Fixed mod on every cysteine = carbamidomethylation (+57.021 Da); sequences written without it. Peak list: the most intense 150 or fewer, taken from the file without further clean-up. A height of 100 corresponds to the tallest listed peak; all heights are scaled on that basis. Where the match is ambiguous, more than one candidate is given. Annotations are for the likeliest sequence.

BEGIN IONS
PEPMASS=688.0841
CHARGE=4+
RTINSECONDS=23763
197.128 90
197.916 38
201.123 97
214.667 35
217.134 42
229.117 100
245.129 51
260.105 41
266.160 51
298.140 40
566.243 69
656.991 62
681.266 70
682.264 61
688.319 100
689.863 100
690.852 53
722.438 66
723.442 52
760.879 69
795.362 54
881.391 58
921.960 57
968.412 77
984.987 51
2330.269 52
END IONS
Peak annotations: 566.243 = y4; 681.266 = y5; 881.391 = y7; 968.412 = y8; 266.160 = b2; 722.438 = b6; 682.264 = y5 M+1; 723.442 = b6 M+1
Candidates, best first: {"KHPVLFPFIECVEGQSSLDCMQK": "probable, 90%"}
Elemental formula: C121H189N31O36S3 | Precursor mass error: -0.0 ppm | Protein: Melanotransferrin (TRIADDRAFT_52263, B3RM77) | Precursor neutral mass: 2748.307 Da

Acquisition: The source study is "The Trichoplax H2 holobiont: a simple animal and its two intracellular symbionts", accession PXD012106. Species sampled: Trichoplax sp. H2. Recorded for this sample: material: whole animals. Cleavage enzyme: trypsin. Measured on Q Exactive (HCD).